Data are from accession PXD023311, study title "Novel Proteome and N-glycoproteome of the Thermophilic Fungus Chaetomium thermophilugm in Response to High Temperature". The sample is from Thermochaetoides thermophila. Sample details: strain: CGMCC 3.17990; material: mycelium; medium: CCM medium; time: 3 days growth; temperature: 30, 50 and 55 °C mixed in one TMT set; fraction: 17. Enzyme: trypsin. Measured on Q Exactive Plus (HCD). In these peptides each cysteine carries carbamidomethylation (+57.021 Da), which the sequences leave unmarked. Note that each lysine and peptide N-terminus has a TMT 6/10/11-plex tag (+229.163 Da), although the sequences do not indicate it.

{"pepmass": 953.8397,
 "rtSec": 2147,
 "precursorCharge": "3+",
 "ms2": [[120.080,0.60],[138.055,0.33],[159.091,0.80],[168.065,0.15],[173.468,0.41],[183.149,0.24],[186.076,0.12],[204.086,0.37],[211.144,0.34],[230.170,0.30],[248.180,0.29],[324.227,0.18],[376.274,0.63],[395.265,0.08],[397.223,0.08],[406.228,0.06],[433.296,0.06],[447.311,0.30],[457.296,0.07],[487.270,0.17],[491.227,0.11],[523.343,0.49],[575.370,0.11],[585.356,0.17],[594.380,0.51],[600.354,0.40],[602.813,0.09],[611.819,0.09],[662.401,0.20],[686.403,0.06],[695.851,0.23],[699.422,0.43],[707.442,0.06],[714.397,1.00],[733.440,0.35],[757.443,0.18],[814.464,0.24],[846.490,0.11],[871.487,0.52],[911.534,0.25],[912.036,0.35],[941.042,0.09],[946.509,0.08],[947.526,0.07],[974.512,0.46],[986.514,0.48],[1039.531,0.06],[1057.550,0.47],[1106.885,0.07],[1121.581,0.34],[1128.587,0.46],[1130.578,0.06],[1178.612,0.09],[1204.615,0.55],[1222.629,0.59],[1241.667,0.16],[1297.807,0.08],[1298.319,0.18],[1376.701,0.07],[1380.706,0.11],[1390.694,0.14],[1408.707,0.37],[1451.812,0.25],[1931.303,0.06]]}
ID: NLQEPYFTWPLIAADGGYAFK
Match probability: 0.99
Other contenders: none found
Modifications: only the fixed ones
Chemical formula: C132[13C]8H201N27[15N]2O35
Calculated mass: 2858.5049 Da
Precursor error: -2.7 ppm
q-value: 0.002
From protein: Maltose/maltodextrin-binding periplasmic protein (malE, P0AEX9)
Residues: 176-196
Protein's organism: Escherichia coli
Precursor neutral mass: 2858.497 Da
Order not fixed by the main ion series: N1-L2, P5-Y6, P10-L11
Marked peaks:
y1: 376.274
y2: 523.343
y3: 594.380
y4: 757.443
y5: 814.464
y6: 871.487
y7: 986.514
y8: 1057.550
y9: 1128.587
y10: 1241.667
y12: 1451.812
b2: 457.296
b3: 585.356
b4: 714.397
b6: 974.512
b7: 1121.581
b8: 1222.629
b9: 1408.707
y8-H2O: 1039.531
b8-H2O: 1204.615
b9-H2O: 1390.694
a4: 686.403
a9: 1380.706
int(PL-CO): 183.149
int(PL): 211.144
int(PLI): 324.227
int(PLIA): 395.265
int(WPL): 397.223
imm F: 120.080
imm W: 159.091
intact tag: 230.170